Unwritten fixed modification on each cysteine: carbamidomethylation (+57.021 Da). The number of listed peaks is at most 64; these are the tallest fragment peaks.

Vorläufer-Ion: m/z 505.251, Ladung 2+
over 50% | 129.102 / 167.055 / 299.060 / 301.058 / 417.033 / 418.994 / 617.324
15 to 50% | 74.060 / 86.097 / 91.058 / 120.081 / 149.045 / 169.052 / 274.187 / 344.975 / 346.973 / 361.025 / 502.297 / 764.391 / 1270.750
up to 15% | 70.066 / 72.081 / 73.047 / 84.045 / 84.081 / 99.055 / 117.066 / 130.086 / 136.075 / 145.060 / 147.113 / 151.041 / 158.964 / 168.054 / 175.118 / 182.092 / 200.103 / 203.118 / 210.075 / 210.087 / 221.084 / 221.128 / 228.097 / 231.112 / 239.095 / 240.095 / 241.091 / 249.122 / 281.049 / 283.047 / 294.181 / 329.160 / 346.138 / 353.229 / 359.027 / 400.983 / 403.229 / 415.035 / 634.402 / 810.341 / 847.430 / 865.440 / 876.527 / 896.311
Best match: GSTFDVEVR (confidence 99%)
Mods: none
Formula: C43H68N12O16
Theoretical neutral mass: 1008.4876 Da
Cleavages seen: 7 of 8
Species: Nitrososphaera viennensis
Measured neutral mass: 1008.487 Da
Annotation:
175.12	y_1 +R
274.19	y_2 +V
403.23	y_3 +E
502.30	y_4 +V
617.32	y_5 +D
764.39	y_6 +F
865.44	y_7 +T
145.06	b_2 +GS
847.43	y_7-H2O
228.10	b_3-H2O
117.07	a_2
72.08	imm(V)
74.06	imm(T)
84.05	imm(E-H2O)
120.08	imm(F)

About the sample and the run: The biological material was derived from Nitrososphaera viennensis EN76. Conditions of this sample: strain: EN76; material: membrane fraction; medium: freshwater medium with ammonium chloride and pyruvate; setting: continuous bioreactor culture; extract: n-dodecyl-beta-D-maltoside solubilised membrane proteins, gel bands. Digested with trypsin. The experiment used Q Exactive HF as its mass spectrometer. Processing: isotope clusters collapsed and converted to charge 1; other peaks left as measured.